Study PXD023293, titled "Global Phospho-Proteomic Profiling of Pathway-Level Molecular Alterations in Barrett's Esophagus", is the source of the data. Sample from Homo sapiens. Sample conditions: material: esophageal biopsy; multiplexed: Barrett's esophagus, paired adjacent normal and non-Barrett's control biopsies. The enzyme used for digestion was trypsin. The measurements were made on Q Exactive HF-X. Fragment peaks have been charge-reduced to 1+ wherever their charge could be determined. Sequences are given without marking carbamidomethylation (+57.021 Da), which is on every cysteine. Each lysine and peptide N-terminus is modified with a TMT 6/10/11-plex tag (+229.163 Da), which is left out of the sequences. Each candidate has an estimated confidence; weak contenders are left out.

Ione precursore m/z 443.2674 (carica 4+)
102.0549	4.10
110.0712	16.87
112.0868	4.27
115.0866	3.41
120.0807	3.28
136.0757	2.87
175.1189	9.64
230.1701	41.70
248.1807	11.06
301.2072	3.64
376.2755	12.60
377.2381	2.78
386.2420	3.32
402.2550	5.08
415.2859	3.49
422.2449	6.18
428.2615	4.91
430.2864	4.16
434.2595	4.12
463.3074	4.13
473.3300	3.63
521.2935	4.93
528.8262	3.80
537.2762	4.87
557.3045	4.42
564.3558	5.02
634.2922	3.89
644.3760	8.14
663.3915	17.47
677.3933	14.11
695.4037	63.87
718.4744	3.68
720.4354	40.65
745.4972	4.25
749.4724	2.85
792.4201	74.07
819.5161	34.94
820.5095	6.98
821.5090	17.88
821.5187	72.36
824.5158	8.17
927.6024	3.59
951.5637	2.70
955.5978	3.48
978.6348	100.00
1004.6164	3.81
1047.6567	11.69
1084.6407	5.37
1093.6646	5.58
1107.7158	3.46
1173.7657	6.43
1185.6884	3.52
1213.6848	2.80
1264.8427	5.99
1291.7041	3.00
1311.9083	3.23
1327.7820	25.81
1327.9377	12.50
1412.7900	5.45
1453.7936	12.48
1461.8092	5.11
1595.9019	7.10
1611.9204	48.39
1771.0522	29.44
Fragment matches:
mz,ion
376.2755,y1+
463.3074,y2+
564.3558,y3+
978.6348,y5+
1093.6646,y6+
377.2381,b1+
434.2595,b2+
521.2935,b3+
677.3933,b4+
792.4201,b5+
112.0868,immonium R-NH3
120.0807,immonium F
230.1701,whole tag
Possible sequences:
#1 FGSRN(+0.98)GKTSK, probability 0.98
Modified residues: deamidation on N5
Monoisotopic mass: 1769.0404 Da
Precursor error: +0.0 ppm
Intensity explained: 32%
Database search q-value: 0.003
Protein: Peptidyl-prolyl cis-trans isomerase A (PPIA, P62937)
Position in protein: 145-154
Organism: Homo sapiens
Measured neutral mass: 1769.040 Da
Residues whose order the peaks leave open: G6-K7